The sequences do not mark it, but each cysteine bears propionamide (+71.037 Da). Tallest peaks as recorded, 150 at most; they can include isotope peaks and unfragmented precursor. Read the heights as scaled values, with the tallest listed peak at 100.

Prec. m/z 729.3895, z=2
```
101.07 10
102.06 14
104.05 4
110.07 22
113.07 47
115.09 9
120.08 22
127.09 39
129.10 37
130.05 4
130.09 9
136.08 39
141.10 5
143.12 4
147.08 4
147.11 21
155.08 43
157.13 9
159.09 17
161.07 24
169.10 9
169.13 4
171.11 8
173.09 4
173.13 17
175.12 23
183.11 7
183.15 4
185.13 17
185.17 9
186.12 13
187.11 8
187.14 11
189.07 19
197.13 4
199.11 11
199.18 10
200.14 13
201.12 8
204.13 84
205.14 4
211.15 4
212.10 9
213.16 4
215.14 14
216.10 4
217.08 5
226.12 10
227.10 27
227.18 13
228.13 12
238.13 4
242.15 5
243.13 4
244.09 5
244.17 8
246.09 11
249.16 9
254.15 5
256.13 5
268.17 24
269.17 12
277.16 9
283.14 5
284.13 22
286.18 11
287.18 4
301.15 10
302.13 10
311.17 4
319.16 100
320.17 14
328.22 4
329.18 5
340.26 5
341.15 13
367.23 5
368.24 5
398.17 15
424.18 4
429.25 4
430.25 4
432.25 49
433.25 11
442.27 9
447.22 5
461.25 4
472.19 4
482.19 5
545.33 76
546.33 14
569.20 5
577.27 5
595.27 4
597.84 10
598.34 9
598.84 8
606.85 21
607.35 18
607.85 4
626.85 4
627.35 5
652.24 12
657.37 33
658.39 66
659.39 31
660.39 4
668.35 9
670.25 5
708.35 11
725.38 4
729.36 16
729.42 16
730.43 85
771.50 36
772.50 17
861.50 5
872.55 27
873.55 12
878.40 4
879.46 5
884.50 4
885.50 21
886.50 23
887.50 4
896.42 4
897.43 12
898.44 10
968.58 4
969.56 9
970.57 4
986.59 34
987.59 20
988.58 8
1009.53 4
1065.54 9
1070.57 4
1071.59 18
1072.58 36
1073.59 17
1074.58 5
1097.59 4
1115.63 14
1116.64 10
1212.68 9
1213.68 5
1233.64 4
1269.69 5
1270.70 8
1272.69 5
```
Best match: GMGPENTLILIDGK, 99%
Chemical formula: C63H108N16O21S
Calculated mass: 1456.7596 Da
Mass error: +3.3 ppm
Cleavages seen: 11 of 13
Measured neutral mass: 1456.764 Da
Stretches of unproven order: G1-M2
Assigned peaks: 102.06 (Imm-E); 104.05 (Imm-M); 129.10 (y1-H2O+); 130.09 (y1-NH3+); 147.11 (y1+); 161.07 (a2+); 186.12 (y2-H2O+); 187.11 (y2-NH3+); 189.07 (b2+); 204.13 (y2+); 205.14 (y2+ M+1); 246.09 (b3+); 284.13 (internal-GPE); 301.15 (y3-H2O+); 302.13 (y3-NH3+); 311.17 (internal-NTL-H2O); 319.16 (y3+); 320.17 (y3+ M+1); 328.22 (internal-TLI); 329.18 (internal-NTL); 341.15 (internal-PEN); 398.17 (internal-GPEN); 432.25 (y4+); 433.25 (y4+ M+1); 442.27 (internal-NTLI); 472.19 (b5+); 545.33 (y5+); 546.33 (y5+ M+1); 569.20 (b6-NH3+); 597.84 (y11-H2O++); 598.34 (y11-H2O++ M+1); 598.84 (y11-H2O++ M+2); 606.85 (y11++); 607.35 (y11++ M+1); 607.85 (y11++ M+2); 626.85 (y12-NH3++); 627.35 (y12-NH3++ M+1); 670.25 (b7-NH3+); 771.50 (y7+); 772.50 (y7+ M+1); 872.55 (y8+); 873.55 (y8+ M+1); 896.42 (b9-NH3+); 968.58 (y9-H2O+); 969.56 (y9-NH3+); 986.59 (y9+); 987.59 (y9+ M+1); 1115.63 (y10+); 1116.64 (y10+ M+1); 1212.68 (y11+); 1213.68 (y11+ M+1); 1269.69 (y12+); 1270.70 (y12+ M+1)

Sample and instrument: Proteins were digested with trypsin. Instrument for these spectra: Q Exactive.